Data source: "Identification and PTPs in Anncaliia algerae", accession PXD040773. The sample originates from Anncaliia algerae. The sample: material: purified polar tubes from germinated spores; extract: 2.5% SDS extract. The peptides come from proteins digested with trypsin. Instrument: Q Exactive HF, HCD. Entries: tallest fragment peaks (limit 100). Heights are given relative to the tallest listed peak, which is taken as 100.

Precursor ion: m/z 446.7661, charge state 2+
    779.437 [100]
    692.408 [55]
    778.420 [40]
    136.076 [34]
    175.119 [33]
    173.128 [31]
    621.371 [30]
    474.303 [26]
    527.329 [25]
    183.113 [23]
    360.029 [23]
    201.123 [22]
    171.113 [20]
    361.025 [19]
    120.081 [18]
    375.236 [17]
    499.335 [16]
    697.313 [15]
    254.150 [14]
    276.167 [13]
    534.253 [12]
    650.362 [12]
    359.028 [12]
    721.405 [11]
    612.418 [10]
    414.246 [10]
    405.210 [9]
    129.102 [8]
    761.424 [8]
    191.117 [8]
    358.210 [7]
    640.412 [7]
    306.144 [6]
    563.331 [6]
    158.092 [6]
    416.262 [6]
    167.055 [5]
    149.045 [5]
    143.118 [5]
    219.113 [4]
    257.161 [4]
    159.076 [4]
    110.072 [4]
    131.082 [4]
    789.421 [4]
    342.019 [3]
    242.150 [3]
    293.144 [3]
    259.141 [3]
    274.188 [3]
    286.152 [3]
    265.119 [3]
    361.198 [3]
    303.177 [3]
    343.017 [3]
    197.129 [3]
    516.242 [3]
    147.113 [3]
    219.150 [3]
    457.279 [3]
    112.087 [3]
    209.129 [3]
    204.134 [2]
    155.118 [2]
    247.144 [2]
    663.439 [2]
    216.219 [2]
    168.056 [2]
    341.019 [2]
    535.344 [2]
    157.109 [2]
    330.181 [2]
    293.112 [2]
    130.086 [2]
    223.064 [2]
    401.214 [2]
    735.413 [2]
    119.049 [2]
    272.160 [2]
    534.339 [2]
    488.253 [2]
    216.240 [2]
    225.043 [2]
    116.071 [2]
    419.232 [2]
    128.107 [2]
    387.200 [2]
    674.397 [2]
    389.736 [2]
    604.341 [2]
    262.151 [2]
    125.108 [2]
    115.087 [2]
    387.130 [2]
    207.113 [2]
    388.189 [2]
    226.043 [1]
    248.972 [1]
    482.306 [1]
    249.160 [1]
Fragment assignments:
175.119 y1 +R
274.188 y2 +V
375.236 y3 +T
474.303 y4 +V
621.371 y5 +F
692.408 y6 +A
779.437 y7 +S
201.123 b2 +IS
272.160 b3 +A
419.232 b4 +F
157.109 y1-H2O
158.092 y1-NH3
257.161 y2-NH3
358.210 y3-NH3
457.279 y4-NH3
604.341 y5-NH3
674.397 y6-H2O
761.424 y7-H2O
183.113 b2-H2O
254.150 b3-H2O
401.214 b4-H2O
173.128 a2
131.082 SA-CO internal
159.076 SA internal
191.117 AF-CO internal
219.113 AF internal
219.150 FV-CO internal
247.144 FV internal
306.144 SAF internal
405.210 SAFV internal
112.087 imm. R-NH3
120.081 imm. F
Assignment: ISAFVTVR (0.99)
Mods: none
Calculated mass: 891.5178 Da
Precursor error: -0.2 ppm
Matched intensity: 52%
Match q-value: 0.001
Source protein: 60S ribosomal protein L11 (H312_03536, A0A059EWL0)
Taxon: Anncaliia algerae